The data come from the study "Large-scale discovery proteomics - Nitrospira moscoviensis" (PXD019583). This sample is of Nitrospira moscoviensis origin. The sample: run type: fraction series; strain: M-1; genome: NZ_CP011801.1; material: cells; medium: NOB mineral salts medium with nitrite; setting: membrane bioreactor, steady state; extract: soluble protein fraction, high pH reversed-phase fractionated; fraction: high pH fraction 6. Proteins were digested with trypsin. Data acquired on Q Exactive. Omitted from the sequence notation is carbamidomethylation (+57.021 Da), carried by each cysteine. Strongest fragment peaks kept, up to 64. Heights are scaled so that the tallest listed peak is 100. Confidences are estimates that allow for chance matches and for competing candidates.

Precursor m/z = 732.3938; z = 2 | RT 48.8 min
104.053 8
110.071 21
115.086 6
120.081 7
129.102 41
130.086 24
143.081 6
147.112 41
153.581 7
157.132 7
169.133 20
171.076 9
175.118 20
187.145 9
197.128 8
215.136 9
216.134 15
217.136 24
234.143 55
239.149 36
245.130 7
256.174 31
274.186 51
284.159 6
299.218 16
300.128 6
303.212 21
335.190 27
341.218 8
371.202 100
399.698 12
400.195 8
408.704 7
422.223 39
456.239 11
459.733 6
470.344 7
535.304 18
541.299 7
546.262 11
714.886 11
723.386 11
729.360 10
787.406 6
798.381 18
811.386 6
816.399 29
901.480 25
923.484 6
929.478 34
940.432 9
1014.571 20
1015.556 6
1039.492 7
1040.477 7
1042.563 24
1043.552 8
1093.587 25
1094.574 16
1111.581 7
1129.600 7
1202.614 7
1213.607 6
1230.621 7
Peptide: VRN[Deamidated]GIGMSILSTSK [99%]
Mods: deamidation on N3; Calculated mass: 1462.7814 Da; Precursor mass error: -5.7 ppm; Explained intensity: 65%; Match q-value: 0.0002; Protein match: Small ribosomal subunit protein uS8 (rpsH, A0A0K2G9M0); Location: 96-109; Taxon: Nitrospira moscoviensis; Residues the ladder does not order: V1-R2, G4-I5, G6-M7
Identified fragments:
m/z 371.202: b3
m/z 234.143: y2
m/z 129.102: y1-H2O
m/z 147.112: y1
m/z 422.223: y4
m/z 239.149: b2-NH3
m/z 929.478: b9
m/z 256.174: b2
m/z 816.399: b8
m/z 335.190: y3
m/z 1093.587: y11
m/z 901.480: a9
m/z 1042.563: b10
m/z 130.086: y1-NH3
m/z 1014.571: a10
m/z 798.381: b8-H2O
m/z 535.304: y5
m/z 216.134: y2-H2O
m/z 399.698: b8-H2O^2+
m/z 456.239: b9-H2O^2+
m/z 723.386: precursor-H2O^2+
m/z 729.360: b7
m/z 400.195: b8-NH3^2+
m/z 104.053: M immonium
m/z 1111.581: b11-H2O
m/z 1129.600: b11
m/z 541.299: b5
m/z 408.704: b8^2+
m/z 923.484: y9
m/z 1213.607: b12-NH3